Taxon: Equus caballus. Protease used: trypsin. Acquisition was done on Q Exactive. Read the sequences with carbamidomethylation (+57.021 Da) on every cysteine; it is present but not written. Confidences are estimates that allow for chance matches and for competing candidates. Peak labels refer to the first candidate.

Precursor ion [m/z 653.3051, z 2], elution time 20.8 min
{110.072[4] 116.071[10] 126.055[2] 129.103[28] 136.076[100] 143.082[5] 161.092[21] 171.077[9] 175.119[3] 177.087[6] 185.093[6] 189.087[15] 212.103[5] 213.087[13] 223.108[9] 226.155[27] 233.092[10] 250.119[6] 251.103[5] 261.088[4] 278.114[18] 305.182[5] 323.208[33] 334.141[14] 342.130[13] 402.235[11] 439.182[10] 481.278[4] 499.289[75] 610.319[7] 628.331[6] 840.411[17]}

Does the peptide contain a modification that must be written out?
None.

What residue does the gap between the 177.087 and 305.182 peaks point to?
Measured gap 128.095 versus residue mass 128.095: a match to lysine (K).

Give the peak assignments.
y2 +TG	177.087
y3 +K	305.182
y4 +P	402.235
y5 +P	499.289
y6 +E	628.331
y8 +PD	840.411
b2 +TS	189.087
y5-H2O	481.278
y6-H2O	610.319
b2-H2O	171.077
b3-H2O	334.141
a2	161.092
internal PD-CO	185.093
internal NP	212.103
internal PD	213.087
internal SY-CO	223.108
internal PK	226.155
internal SY-H2O	233.092
internal YN-CO	250.119
internal SY	251.103
internal YN	278.114
internal PPK	323.208
internal PDE	342.130
internal PDEP	439.182
imm. Y	136.076

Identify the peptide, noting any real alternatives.
TSYNPDEPPKTG (prob. 0.99)